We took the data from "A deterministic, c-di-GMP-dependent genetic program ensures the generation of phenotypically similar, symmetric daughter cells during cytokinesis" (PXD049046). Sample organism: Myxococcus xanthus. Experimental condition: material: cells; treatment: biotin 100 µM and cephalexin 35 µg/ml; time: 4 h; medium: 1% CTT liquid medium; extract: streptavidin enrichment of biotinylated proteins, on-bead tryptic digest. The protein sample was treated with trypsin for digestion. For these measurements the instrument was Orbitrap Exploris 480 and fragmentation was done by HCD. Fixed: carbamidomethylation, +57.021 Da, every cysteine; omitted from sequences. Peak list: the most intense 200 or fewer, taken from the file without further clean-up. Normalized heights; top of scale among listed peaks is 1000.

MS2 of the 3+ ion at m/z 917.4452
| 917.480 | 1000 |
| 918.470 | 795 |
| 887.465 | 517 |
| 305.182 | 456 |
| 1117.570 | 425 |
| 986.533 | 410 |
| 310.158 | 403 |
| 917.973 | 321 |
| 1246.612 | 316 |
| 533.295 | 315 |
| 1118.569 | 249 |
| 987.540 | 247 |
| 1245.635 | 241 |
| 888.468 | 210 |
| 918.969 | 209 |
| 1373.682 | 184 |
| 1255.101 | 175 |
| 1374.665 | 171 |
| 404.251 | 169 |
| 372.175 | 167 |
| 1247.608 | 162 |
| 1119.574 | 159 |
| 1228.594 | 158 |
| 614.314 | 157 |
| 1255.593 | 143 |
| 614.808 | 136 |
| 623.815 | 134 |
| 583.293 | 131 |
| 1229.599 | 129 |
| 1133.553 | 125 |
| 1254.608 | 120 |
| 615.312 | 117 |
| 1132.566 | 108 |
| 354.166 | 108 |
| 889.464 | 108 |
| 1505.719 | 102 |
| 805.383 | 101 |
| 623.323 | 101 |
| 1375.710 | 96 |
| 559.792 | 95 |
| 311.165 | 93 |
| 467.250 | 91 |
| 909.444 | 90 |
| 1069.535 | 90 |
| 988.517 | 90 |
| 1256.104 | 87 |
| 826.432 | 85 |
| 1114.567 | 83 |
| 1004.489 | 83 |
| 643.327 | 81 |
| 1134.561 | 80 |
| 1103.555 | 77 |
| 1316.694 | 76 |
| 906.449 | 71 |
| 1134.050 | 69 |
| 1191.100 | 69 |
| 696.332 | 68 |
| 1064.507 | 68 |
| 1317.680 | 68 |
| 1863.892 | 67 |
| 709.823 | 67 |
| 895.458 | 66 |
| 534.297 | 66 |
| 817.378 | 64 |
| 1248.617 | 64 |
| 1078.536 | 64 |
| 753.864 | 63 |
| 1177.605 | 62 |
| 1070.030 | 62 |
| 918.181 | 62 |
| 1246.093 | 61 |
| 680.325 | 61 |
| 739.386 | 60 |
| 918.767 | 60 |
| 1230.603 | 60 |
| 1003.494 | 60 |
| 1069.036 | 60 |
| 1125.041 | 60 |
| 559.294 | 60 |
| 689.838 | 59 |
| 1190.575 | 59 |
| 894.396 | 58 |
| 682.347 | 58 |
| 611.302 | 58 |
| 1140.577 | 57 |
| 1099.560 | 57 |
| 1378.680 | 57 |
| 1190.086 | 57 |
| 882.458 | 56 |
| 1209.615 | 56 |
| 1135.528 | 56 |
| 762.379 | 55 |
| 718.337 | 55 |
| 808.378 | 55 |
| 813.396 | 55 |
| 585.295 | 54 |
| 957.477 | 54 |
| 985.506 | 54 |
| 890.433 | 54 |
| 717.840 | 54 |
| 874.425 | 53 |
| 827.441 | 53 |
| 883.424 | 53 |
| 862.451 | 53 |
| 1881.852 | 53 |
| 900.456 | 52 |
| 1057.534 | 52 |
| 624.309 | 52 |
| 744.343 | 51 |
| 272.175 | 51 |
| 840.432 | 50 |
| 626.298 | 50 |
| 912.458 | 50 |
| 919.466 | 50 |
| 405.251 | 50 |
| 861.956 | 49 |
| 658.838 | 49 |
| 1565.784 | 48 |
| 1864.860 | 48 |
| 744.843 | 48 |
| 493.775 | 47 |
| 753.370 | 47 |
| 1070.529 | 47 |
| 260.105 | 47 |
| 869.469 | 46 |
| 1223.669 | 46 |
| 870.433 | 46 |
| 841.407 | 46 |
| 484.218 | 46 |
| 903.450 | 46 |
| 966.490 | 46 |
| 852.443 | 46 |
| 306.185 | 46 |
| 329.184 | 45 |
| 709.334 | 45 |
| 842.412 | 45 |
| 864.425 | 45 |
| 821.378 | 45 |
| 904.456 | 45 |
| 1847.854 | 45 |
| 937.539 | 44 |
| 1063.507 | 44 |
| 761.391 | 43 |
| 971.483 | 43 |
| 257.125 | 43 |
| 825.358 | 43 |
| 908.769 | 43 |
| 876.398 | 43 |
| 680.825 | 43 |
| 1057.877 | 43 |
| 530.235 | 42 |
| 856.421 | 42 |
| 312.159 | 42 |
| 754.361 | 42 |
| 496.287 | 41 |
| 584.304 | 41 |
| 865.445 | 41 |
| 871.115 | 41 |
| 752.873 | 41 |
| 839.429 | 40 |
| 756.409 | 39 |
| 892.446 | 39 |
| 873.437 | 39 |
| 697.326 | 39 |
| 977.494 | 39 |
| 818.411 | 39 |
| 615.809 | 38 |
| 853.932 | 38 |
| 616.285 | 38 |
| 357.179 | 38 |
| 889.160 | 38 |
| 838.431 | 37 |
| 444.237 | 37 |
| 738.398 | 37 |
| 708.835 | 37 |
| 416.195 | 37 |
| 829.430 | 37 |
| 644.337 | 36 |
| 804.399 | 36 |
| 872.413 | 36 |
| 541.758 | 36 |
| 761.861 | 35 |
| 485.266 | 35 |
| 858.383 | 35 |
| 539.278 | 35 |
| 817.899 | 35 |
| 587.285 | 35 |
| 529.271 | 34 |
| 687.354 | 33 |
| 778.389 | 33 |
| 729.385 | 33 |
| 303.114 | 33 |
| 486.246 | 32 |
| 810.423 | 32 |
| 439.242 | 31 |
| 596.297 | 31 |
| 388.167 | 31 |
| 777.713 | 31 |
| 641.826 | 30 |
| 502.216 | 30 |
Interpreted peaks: y6 887.465; y3 305.182; y8 1117.570; y7 986.533; b10 1246.612; y5 533.295; y8 isotope 1118.569; y7 isotope 987.540; y9 1245.635; y6 isotope 888.468; y11 1373.682; y20 2+ isotope 1255.101; y4 404.251; b3 372.175; b10 isotope 1247.608; y8 2nd isotope 1119.574; b10-H2O 1228.594; b5 614.314; y20 2+ 2nd isotope 1255.593; b10-H2O 2+ 614.808; b10 2+ 623.815; int VK[Biotin]E 583.293; b10-H2O isotope 1229.599; y18 2+ 1133.553; y20 2+ 1254.608; b10-H2O 2+ isotope 615.312; b9 1132.566; b3-H2O 354.166; y6 2nd isotope 889.464; b13 1505.719; y9 2+ 623.323; b4-H2O 467.250; y17 2+ isotope 1069.535; y20 2+ 3rd isotope 1256.104; b9-H2O 1114.567; y18 2+ 2nd isotope 1134.561; y10 1316.694; y18 2+ isotope 1134.050; b16 1863.892; y5 isotope 534.297; b14 2+ 817.378; b10 2nd isotope 1248.617; y17 2+ 2nd isotope 1070.030; y20-NH3 2+ 1246.093; b11-H2O 2+ 680.325; b10-H2O 2nd isotope 1230.603; b8 1003.494; y17 2+ 1069.036; y18-NH3 2+ 1125.041; y8 2+ 559.294; y8-H2O 1099.560; y19 2+ 1190.086; b12 2+ isotope 718.337; b14-H2O 2+ 808.378; int MVK[Biotin] 585.295; b8-H2O 985.506; b12 2+ 717.840; y14 2+ 874.425; b13-H2O 2+ 744.343; y4 isotope 405.251; y10 2+ 658.838; b13-H2O 2+ isotope 744.843; y7 2+ 493.775; b13 2+ 753.370; y17 2+ 3rd isotope 1070.529; y6-H2O 869.469; y6-NH3 870.433; y3 isotope 306.185; b12-NH3 2+ 709.334; int GAQ 257.125; b11-H2O 2+ isotope 680.825; y12 2+ 752.873; b7-NH3 839.429; b10-H2O 2+ 2nd isotope 615.809; int LEN 357.179; b7-H2O 838.431; y6 2+ 444.237; b12-H2O 2+ 708.835; b4 485.266; y11 2+ 687.354; int NMG 303.114; b5-H2O 596.297; int MGAQ 388.167
Matches: {"EIELENKFENMGAQMVK[Biotin]EVASK": "90%"}
Modified residues: biotinylation on K17; Elemental formula: C118H192N30O39S3; Mass error: +0.5 ppm; Protein match: Chaperonin GroEL 2 (groEL2, Q1D2S1); Protein positions: 58-79; Precursor neutral mass: 2749.314 Da; Order taken from the database: E1-I2, N6-F8, A20-K22